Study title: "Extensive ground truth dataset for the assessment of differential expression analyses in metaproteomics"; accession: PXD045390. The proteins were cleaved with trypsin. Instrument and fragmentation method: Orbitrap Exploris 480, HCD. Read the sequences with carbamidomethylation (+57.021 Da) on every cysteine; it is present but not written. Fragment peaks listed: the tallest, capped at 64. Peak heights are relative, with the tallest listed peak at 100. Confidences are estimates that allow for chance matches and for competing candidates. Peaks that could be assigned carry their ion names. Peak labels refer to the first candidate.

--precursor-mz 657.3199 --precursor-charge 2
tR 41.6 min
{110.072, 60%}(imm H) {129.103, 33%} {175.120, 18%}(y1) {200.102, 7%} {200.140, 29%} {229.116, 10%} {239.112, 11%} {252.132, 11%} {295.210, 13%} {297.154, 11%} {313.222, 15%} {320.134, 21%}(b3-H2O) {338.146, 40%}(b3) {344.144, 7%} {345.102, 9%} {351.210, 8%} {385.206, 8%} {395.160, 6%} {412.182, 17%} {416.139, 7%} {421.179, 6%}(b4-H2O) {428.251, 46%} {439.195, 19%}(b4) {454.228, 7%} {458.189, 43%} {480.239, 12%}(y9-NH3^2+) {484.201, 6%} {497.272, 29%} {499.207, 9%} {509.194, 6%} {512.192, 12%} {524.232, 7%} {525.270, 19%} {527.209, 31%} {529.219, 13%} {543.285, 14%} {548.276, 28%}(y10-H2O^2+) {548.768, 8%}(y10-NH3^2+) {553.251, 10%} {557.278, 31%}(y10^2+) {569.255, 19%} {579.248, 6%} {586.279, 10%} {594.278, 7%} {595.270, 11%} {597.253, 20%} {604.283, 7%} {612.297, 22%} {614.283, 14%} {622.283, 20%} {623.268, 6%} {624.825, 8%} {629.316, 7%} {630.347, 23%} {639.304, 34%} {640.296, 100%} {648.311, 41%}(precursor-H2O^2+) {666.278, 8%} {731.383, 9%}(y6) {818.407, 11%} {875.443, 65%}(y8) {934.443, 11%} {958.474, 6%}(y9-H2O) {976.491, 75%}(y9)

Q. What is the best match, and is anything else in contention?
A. EAHTGSTPMNLR, probability 99%

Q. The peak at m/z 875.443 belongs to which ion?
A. The m/z 875.443 peak is y8, meaning the last 8 residues (GSTPMNLR), charge 1+.

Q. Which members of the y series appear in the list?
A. y1, y6, y8, y9 and y10.

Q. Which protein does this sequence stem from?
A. N-carbamyl-L-cysteine amidohydrolase (atcC, Q1MCX5, Rhizobium johnstonii), residues 229 to 240; it is shared, with other genes numbering 15.